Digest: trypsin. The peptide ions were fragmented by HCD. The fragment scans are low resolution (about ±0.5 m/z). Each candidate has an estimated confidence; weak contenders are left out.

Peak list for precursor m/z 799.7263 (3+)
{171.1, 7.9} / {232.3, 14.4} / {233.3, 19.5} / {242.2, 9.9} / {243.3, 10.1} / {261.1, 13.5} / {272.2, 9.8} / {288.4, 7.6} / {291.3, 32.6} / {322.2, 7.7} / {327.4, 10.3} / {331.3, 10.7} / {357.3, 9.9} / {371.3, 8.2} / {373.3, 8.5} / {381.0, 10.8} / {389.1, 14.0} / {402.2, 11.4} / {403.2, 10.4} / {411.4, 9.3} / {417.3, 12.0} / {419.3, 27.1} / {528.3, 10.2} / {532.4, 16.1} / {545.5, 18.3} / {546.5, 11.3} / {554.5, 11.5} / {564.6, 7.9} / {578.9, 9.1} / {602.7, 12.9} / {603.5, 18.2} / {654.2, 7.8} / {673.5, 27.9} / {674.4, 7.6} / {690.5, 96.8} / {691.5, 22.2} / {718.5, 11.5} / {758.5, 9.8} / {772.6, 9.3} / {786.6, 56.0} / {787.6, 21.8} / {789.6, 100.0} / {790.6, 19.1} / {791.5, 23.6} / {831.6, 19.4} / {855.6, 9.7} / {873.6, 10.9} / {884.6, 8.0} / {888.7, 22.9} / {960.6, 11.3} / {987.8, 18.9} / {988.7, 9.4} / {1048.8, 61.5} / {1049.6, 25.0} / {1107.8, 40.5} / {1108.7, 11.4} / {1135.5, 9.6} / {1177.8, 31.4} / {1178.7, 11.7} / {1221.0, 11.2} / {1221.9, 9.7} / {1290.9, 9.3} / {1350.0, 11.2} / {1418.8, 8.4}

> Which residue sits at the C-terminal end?
Lysine [K].

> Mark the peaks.
y3 291.3; b3-NH3 327.4; y4 419.3; y5 532.4; b10++ 554.5; y6 603.5; b6 673.5; b6 isotope 674.4; y7 690.5; y7 isotope 691.5; y8-NH3 772.6; b7 786.6; b7 isotope 787.6; y8 789.6; y8 isotope 790.6; b8-H2O 855.6; b8 873.6; y9 888.7; b9 960.6; y10 1048.8; y10 isotope 1049.6; b10 1107.8; b10 isotope 1108.7; y21++ 1135.5; y11 1177.8; y11 isotope 1178.7; y12 1290.9

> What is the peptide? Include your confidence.
KQSEEAISSM[Oxidation]LEC[Carbamidomethyl]VVSALQSGK [high]

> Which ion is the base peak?
m/z 789.6 is labelled y8, which refers to the last 8 residues (VSALQSGK), charge 1+.

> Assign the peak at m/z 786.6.
You are looking at b7 at m/z 786.6, which corresponds to the first 7 residues (KQSEEAI), charge 1+.

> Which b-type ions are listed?
b6, b7, b8, b9 and b10.

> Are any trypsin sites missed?
It contains 1, located after K1.